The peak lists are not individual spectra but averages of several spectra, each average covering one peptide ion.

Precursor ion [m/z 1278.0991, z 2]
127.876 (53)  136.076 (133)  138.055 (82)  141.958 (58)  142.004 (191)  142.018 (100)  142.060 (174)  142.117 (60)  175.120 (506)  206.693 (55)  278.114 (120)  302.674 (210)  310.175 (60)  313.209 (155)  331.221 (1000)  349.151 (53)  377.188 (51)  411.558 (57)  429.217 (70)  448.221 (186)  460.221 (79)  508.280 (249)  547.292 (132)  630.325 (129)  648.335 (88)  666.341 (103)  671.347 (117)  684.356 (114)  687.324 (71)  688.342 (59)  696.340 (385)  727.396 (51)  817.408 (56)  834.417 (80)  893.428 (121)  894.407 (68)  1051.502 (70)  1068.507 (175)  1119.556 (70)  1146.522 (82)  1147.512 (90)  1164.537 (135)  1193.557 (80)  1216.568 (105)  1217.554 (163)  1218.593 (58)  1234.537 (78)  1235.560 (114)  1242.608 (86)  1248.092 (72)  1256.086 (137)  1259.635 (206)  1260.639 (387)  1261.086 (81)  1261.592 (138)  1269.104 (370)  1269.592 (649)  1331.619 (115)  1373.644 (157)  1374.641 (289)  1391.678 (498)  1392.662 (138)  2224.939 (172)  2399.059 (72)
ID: VAYNVTWNSEPPESAPEHTDRR
Chance of being right: 0.90
Modified residues: none
Molecular formula: C110H163N33O38
Calculated monoisotopic mass: 2554.1837 Da
Bond coverage: 9 of 21
From protein: Uncharacterized protein YdiY (ydiY, P76206)
Organism: Escherichia coli
Annotation:
136.076  immonium Y
175.120  y_1
278.114  int(YN)
313.209  y_2-H2O
331.221  y_2
349.151  int(AYN)
377.188  int(YNV)
429.217  y_3-NH3
448.221  b_4
547.292  b_5
630.325  b_6-H2O
648.335  b_6
666.341  y_5-H2O
684.356  y_5
696.340  y_12²⁺
834.417  b_7
893.428  y_7-NH3
1051.502  y_9-NH3
1146.522  b_10-H2O
1147.512  b_10-NH3
1164.537  b_10
1261.592  b_11
1269.104  p-H2O²⁺
1269.592  p-NH3²⁺
1374.641  y_12-NH3
1391.678  y_12
1392.662  y_12 13C

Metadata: The biological source of the sample is Escherichia coli. Fragmentation type: HCD.